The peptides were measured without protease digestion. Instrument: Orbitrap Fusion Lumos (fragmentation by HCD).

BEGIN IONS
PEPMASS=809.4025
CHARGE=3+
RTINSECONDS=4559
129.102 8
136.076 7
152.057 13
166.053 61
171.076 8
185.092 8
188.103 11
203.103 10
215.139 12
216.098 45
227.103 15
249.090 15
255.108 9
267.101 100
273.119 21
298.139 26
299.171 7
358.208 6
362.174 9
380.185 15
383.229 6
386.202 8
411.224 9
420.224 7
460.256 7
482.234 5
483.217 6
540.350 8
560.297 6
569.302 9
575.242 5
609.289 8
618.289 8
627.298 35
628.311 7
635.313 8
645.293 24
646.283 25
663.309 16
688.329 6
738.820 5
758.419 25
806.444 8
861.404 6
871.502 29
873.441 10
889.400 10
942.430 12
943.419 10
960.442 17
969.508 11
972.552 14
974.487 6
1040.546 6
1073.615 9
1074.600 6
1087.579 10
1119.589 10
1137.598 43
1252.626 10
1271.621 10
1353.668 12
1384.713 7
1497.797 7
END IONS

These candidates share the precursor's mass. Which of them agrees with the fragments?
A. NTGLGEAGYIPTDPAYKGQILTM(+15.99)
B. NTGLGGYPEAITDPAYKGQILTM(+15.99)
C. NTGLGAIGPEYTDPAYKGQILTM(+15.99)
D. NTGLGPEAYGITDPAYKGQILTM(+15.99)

Answer: B, NTGLGGYPEAITDPAYKGQILTM(+15.99).

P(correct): 0.99
Identified fragments:
136.076 immonium Y
166.053 y1
188.103 a2
203.103 y2-CH4SO
215.139 int. IT
216.098 b2
227.103 int. PE
249.090 y2-H2O
255.108 b3-H2O
267.101 y2
273.119 b3
298.139 int. PEA
299.171 int. GQI
358.208 a4
362.174 y3-H2O
380.185 y3
386.202 b4
411.224 int. PEAI
420.224 int. AYKG
460.256 int. PAYK
482.234 b6-H2O
483.217 b6-NH3
560.297 y10-H2O^2
569.302 y10^2
627.298 int. PEAITD
635.313 a7
645.293 b7-H2O
646.283 b7-NH3
663.309 b7
806.444 y7
873.441 y16-H2O^2
889.400 b9
942.430 b10-H2O
943.419 b10-NH3
960.442 b10
969.508 y8
1040.546 y9
1119.589 y10-H2O
1137.598 y10
1252.626 y11
1353.668 y12